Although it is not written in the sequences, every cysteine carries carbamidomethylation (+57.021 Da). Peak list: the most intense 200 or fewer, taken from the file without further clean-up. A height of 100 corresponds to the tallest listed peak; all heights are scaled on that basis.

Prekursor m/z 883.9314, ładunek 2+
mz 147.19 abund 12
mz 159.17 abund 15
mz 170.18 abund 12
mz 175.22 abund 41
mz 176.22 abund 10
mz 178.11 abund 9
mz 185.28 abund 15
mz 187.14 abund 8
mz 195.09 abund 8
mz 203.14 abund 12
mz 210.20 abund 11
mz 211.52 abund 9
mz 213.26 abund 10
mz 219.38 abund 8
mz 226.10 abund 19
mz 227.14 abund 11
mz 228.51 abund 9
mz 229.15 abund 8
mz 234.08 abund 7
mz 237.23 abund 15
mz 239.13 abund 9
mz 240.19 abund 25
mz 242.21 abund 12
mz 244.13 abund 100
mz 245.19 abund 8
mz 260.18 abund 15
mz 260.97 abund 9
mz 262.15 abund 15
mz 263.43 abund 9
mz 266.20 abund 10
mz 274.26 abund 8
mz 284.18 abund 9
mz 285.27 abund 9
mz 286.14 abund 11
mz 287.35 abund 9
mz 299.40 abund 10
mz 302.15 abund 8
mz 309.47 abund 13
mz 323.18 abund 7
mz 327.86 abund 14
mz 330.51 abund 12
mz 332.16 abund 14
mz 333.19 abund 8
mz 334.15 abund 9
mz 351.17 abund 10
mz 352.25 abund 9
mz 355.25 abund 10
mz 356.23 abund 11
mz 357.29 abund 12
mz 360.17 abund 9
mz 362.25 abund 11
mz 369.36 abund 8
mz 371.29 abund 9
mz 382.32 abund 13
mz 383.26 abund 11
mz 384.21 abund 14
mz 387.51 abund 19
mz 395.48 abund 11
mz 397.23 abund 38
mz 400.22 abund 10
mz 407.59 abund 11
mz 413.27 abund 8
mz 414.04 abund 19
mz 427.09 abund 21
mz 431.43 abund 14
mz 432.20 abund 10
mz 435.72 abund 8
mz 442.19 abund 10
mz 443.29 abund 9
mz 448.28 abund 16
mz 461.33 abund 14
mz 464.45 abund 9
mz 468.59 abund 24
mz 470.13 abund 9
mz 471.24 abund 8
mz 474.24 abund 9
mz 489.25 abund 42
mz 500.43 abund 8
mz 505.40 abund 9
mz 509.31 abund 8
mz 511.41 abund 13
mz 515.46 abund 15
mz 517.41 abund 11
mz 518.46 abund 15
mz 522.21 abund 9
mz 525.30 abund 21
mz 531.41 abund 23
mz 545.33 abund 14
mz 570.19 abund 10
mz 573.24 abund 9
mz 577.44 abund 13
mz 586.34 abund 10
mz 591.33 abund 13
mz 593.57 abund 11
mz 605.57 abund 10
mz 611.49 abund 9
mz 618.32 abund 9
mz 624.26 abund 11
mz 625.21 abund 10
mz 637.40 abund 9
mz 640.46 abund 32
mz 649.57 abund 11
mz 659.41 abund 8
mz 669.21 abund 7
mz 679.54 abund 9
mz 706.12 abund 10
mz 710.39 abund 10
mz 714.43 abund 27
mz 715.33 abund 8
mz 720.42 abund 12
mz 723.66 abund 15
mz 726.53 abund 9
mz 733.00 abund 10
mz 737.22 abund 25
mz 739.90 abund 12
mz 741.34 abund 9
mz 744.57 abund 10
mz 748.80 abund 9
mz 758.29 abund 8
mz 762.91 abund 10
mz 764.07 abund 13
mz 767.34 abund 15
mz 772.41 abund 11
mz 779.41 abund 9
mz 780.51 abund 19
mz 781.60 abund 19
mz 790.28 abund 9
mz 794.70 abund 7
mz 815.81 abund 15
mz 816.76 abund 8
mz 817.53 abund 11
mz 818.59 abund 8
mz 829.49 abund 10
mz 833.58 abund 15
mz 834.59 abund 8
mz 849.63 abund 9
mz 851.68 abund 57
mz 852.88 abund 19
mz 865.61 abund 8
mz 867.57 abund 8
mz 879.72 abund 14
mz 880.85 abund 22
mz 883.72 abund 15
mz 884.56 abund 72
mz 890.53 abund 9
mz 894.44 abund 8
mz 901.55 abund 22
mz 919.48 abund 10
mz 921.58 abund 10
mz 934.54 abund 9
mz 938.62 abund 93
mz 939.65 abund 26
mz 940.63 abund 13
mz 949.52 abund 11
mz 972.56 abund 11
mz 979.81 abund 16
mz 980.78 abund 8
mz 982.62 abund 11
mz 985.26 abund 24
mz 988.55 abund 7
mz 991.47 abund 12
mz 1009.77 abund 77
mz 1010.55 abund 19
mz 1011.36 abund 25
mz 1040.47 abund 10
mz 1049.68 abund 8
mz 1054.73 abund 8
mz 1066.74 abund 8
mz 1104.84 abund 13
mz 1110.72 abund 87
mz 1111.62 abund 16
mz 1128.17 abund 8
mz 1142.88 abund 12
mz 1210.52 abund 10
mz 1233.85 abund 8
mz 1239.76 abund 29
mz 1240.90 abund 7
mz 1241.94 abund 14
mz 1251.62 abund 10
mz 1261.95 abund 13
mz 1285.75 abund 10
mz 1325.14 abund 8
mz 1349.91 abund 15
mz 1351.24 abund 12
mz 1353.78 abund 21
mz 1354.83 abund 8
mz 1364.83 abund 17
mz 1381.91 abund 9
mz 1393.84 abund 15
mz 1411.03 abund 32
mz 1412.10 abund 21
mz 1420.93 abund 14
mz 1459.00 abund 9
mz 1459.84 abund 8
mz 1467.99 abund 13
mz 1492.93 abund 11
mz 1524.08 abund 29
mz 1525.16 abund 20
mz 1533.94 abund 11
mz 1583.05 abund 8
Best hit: DQLGNETASATYELVR, very high, 99%
Modifications: none; Elemental formula: C74H119N21O29; Calculated monoisotopic mass: 1765.8483 Da; Precursor error: -0.0 ppm; Cleavages seen: 14 of 15; Protein: Hexagonally packed intermediate-layer surface protein (hpi, P56867); Species: Deinococcus radiodurans; Residues whose order the peaks leave open: D1-Q2
Peak assignments:
175.22	y1
274.26	y2
387.51	y3
679.54	y5
780.51	y6
851.68	y7
938.62	y8
1009.77	y9
1110.72	y10
1239.76	y11
1353.78	y12
1411.03	y13
1524.08	y14
244.13	b2
357.29	b3
829.49	b8
1251.62	b12
369.36	y3-H2O
397.23	b4-NH3
511.41	b5-NH3
640.46	b6-NH3
741.34	b7-NH3
500.43	a5
939.65	y8 isotope
1111.62	y10 isotope
1240.90	y11 isotope
1354.83	y12 isotope
1412.10	y13 isotope
1525.16	y14 isotope

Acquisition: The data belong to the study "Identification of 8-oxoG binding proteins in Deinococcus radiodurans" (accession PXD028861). Origin (species): Deinococcus radiodurans R1 = ATCC 13939 = DSM 20539. Sample details: strain: R1 (ATCC 13939); material: whole-cell lysate; genotype: wild type; treatment: 8-oxoG-modified RNA bait; medium: TGY; time: harvested at OD600 0.8; extract: RNA affinity pull-down eluate. Proteins were subjected to digestion with trypsin. Fragmentation mode: HCD. MS2 resolution: low (0.5 m/z tolerance).